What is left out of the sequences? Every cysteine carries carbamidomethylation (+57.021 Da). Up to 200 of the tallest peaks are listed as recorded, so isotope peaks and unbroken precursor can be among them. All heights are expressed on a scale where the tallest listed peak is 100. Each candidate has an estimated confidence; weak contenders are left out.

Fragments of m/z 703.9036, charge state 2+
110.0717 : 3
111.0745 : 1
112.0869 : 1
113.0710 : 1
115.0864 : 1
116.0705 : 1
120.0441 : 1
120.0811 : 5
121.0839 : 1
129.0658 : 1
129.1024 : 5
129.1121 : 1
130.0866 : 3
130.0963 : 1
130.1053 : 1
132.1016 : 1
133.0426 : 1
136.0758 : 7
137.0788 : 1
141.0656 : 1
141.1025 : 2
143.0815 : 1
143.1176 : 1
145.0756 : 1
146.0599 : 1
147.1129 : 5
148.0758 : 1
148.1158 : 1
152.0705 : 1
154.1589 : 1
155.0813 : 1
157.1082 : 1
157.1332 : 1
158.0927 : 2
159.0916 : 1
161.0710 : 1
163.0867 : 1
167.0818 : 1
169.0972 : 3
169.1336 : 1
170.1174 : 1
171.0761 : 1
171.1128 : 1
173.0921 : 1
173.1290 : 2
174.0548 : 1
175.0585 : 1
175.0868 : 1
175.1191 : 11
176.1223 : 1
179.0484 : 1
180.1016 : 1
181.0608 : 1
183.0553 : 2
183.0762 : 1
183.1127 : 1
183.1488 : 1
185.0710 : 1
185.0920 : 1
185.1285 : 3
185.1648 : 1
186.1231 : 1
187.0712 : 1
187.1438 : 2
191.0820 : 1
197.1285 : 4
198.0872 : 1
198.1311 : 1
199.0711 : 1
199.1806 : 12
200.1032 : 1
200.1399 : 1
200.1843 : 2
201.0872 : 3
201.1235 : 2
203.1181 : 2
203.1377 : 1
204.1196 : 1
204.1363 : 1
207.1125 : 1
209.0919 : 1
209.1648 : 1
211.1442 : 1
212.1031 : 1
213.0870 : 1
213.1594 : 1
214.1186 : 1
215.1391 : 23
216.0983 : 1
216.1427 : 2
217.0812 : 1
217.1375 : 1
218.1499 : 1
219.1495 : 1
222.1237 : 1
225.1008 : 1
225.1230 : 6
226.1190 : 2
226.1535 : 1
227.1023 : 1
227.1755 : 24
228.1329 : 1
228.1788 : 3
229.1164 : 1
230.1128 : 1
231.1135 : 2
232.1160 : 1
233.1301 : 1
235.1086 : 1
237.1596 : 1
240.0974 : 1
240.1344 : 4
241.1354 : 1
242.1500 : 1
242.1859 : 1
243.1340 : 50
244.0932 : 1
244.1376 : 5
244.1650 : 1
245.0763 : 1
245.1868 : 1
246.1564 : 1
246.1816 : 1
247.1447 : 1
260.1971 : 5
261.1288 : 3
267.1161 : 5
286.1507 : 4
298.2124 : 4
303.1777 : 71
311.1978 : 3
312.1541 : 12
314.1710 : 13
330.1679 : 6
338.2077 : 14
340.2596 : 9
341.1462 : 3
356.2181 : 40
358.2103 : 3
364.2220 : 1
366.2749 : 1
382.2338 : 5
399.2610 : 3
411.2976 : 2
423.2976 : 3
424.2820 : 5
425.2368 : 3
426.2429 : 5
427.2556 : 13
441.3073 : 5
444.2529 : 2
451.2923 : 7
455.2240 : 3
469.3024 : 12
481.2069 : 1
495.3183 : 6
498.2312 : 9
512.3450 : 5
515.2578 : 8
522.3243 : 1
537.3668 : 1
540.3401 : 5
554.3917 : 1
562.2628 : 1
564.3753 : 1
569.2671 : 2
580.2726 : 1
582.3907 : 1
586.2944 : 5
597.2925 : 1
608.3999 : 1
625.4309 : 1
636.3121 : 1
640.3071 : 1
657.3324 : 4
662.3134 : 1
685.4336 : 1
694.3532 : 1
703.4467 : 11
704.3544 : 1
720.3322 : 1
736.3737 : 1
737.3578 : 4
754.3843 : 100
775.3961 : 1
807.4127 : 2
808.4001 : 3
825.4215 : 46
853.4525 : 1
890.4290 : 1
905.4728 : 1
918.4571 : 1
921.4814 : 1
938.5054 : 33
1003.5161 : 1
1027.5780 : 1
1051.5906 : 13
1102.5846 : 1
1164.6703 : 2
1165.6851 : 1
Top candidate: ELLLLAPAAPDQR
Confidence: high, 99%
Other possibilities: n/a
PTMs: none; Formula: C63H107N17O19; Calculated mass: 1405.7929 Da; Error: -0.2 ppm; Bond coverage: 10 of 12; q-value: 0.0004; From protein: Rho-associated protein kinase let-502 (LOC118273703, A0A9R0DTQ2); Location: 1289-1301; Taxon: Spodoptera frugiperda; Precursor neutral mass: 1405.793 Da
Fragment matches:
ion	m/z
immonium R-17	112.0869
int AA-28	115.0864
immonium R	129.1121
int AP-28	141.1025
int AA	143.0815
y1-18	157.1082
int LA-28	157.1332
y1-17	158.0927
int AP	169.0972
y1	175.1191
y1 iso1	176.1223
int PD-28	185.0920
int LA	185.1285
int LL-28	199.1806
int LL-28 iso1	200.1843
int PD	213.0870
a2	215.1391
int DQ-28	216.0983
a2 iso1	216.1427
b2-18	225.1230
int LL	227.1755
int LL iso1	228.1788
int APA	240.1344
int APA iso1	241.1354
b2	243.1340
int DQ	244.0932
b2 iso1	244.1376
y2-17	286.1507
int LLA	298.2124
y2	303.1777
b3-18	338.2077
int LLL	340.2596
int PDQ	341.1462
b3	356.2181
int LLLA	411.2976
a4	441.3073
b4-18	451.2923
b4	469.3024
y4-17	498.2312
y4	515.2578
a5	554.3917
b5-18	564.3753
y5-17	569.2671
int PAAPDQ	580.2726
b5	582.3907
y5	586.2944
y6-17	640.3071
y6	657.3324
y7-18	736.3737
y7-17	737.3578
y7	754.3843
y8-18	807.4127
y8-17	808.4001
y8	825.4215
y9-17	921.4814
y9	938.5054
y10	1051.5906
y11	1164.6703

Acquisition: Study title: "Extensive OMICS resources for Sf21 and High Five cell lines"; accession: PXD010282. The study covers Spodoptera frugiperda and Trichoplusia ni. The proteins were cleaved with trypsin. These are deconvoluted peaks, so an ion of higher charge, the precursor included, can appear at its 1+ m/z.